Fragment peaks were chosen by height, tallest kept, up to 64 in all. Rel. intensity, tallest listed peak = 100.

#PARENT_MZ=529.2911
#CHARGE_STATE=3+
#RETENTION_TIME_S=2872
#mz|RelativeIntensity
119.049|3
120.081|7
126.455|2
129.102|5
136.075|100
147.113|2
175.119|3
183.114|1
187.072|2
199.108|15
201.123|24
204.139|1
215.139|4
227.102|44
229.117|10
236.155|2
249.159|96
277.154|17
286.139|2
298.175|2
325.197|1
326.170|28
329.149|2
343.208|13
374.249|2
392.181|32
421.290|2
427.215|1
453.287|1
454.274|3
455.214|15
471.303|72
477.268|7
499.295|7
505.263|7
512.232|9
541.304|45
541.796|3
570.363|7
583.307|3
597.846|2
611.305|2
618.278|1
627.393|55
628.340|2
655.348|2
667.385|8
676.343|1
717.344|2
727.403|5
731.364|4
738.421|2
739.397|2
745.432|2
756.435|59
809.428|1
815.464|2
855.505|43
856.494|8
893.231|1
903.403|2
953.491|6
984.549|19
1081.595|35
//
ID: YIDIPEVEGVPARK - secure, 99%
Elemental formula: C72H116N18O22; Monoisotopic mass: 1584.8512 Da; Bonds covered: 11 of 13; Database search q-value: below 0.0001; Order not fixed by the main ion series: Y1-I2, A12-R13
Annotation: 129.10 (y1-H2O), 136.08 (imm. Y), 147.11 (y1), 187.07 (internal EG), 199.11 (internal PE-CO), 201.12 (internal ID-CO), 227.10 (internal PE), 229.12 (internal ID), 236.16 (y4++), 249.16 (a2), 277.15 (b2), 286.14 (internal VEG), 325.20 (internal PAR), 326.17 (internal DIP), 374.25 (y3), 392.18 (b3), 454.27 (y4-NH3), 455.21 (internal DIPE), 471.30 (y4), 477.27 (a4), 505.26 (b4), 512.23 (internal PEVEG), 541.30 (y10++), 570.36 (y5), 597.85 (y11++), 611.31 (internal PEVEGV), 627.39 (y6), 655.35 (y12++), 731.36 (b6), 738.42 (y7-H2O), 739.40 (y7-NH3), 756.44 (y7), 855.51 (y8), 984.55 (y9), 1081.60 (y10)

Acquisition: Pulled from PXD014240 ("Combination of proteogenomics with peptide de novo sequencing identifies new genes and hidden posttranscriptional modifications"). The sample was obtained from Sordaria macrospora. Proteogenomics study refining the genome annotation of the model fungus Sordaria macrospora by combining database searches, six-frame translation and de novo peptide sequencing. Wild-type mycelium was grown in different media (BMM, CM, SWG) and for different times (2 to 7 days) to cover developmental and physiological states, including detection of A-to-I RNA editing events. Experimental condition: strain: R19027 (wild type); genotype: wild type; genome: PRJNA391581; material: mycelium; time: 7 days; medium: BMM liquid medium; method: trypsin digestion, pH 8. Cleavage enzyme: trypsin.